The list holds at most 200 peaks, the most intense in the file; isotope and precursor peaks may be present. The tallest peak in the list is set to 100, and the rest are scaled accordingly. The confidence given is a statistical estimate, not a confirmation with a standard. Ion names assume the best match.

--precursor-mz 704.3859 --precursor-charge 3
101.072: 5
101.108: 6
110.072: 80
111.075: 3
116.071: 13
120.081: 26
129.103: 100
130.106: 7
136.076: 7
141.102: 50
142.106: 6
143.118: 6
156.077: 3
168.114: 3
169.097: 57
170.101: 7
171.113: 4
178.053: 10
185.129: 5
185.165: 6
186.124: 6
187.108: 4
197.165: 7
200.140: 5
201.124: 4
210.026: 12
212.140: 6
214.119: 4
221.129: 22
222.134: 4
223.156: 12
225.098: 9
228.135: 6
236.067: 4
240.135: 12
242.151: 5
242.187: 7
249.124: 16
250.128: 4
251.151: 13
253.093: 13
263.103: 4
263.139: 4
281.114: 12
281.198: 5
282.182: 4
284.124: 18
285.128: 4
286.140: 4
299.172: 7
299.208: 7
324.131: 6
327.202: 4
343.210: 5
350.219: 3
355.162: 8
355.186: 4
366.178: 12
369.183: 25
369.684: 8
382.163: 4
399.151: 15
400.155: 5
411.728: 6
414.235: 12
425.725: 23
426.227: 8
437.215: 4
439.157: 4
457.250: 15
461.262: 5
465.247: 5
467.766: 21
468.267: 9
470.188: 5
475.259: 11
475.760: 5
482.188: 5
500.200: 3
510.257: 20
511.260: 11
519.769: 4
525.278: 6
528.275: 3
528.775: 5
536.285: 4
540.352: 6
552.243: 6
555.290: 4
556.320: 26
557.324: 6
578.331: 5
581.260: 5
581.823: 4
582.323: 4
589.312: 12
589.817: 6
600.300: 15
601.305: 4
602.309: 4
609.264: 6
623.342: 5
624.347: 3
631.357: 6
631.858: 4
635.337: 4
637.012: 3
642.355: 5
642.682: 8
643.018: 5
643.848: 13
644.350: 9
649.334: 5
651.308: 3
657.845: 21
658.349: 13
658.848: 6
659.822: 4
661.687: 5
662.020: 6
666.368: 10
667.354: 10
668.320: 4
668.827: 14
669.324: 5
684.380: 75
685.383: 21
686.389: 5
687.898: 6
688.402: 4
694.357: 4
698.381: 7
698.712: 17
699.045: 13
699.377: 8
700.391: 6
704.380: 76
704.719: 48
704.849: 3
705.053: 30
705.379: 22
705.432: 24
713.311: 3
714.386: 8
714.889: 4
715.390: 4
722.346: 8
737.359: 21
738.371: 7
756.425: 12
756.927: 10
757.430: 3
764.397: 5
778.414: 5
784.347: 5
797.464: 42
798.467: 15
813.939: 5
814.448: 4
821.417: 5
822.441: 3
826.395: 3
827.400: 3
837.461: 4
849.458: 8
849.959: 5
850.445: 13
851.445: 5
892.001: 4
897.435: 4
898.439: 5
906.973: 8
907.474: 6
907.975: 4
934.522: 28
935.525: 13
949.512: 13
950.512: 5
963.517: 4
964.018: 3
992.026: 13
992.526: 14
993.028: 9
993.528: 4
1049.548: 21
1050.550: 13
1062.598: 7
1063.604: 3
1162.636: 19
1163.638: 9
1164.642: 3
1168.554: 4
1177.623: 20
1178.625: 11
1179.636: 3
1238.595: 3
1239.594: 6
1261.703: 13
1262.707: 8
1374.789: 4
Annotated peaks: imm(Q) at 101.072, a1 at 101.108, imm(H) at 110.072, imm(H)+i at 111.075, y1 at 116.071, b3-H2O(2+) at 141.102, GL-CO internal at 143.118, b2-H2O at 168.114, b2-NH3 at 169.097, b2-NH3+i at 170.101, GL internal at 171.113, b2 at 186.124, y2 at 187.108, QV-CO internal at 200.140, VN internal at 214.119, HL-CO internal at 223.156, DH-CO internal at 225.098, QV internal at 228.135, IQ internal at 242.151, HL internal at 251.151, DH internal at 253.093, b3-H2O at 281.198, b3-NH3 at 282.182, GLD internal at 286.140, b3 at 299.208, ADH internal at 324.131, y3 at 343.210, HLV internal at 350.219, DHL internal at 366.178, b7(2+) at 369.183, b7(2+)+i at 369.684, b4 at 414.235, b8(2+) at 425.725, b8(2+)+i at 426.227, ADHL internal at 437.215, DADH internal at 439.157, y4 at 457.250, DHLV internal at 465.247, y8(2+) at 467.766, y8(2+)+i at 468.267, b9(2+) at 475.259, b9(2+)+i at 475.760, y9(2+) at 525.278, y5 at 556.320, y5+i at 557.324, y10(2+) at 581.823, y10(2+)+i at 582.323, b11(2+) at 589.312, b11(2+)+i at 589.817, b6 at 600.300, b6+i at 601.305, y11(2+) at 631.357, y11(2+)+i at 631.858, y17(3+) at 642.682, y17(3+)+i at 643.018, b12-NH3(2+) at 649.334, b12(2+) at 657.845, b12(2+)+i at 658.349, b12(2+)+2i at 658.848, y18(3+) at 661.687, y18(3+)+i at 662.020, y6-NH3 at 667.354, y6 at 684.380, y6+i at 685.383, y6+2i at 686.389, y12(2+) at 687.898, y12(2+)+i at 688.402, precursor-H2O(3+) at 698.381, precursor-NH3(3+) at 698.712, precursor-NH3(3+)+i at 699.045, precursor-NH3(3+)+2i at 699.377, precursor(3+) at 704.380, precursor(3+)+i at 704.719, precursor(3+)+2i at 705.053, b13(2+) at 714.386, b13(2+)+i at 714.889, b13(2+)+2i at 715.390, b7 at 737.359, y13(2+) at 756.425, y13(2+)+i at 756.927, y13(2+)+2i at 757.430, b14(2+) at 778.414, y7 at 797.464, y7+i at 798.467, y14(2+) at 813.939, y15(2+) at 849.458, y15(2+)+i at 849.959, b8 at 850.445, b8+i at 851.445, y16(2+) at 906.973, y16(2+)+i at 907.474, y16(2+)+2i at 907.975, y8 at 934.522, y8+i at 935.525, b9 at 949.512, b9+i at 950.512, y17(2+) at 963.517, y17(2+)+i at 964.018, y18(2+) at 992.026, y18(2+)+i at 992.526, y18(2+)+2i at 993.028, y18(2+)+3i at 993.528, y9 at 1049.548, y9+i at 1050.550, b10 at 1062.598, b10+i at 1063.604, y10 at 1162.636, y10+i at 1163.638, y10+2i at 1164.642, b11 at 1177.623, b11+i at 1178.625, b11+2i at 1179.636, y11 at 1261.703, y11+i at 1262.707, y12 at 1374.789
Best hit: KGLDADHLVIDHIQVNRAP (0.99)
PTMs: none | Calculated monoisotopic mass: 2110.1283 Da | Precursor mass error: +3.6 ppm | Intensity explained: 67% | Bond coverage: 18 of 18 | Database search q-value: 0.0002 | Residues whose order the peaks leave open: none

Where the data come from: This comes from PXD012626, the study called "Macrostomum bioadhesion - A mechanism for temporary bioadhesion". The biological source of the sample is Macrostomum lignano. Conditions of this sample: strain: DV1; material: tail tissue; extract: deglycosylated. Digestion: Lys-N. Note that the data were acquired on Q Exactive with HCD fragmentation.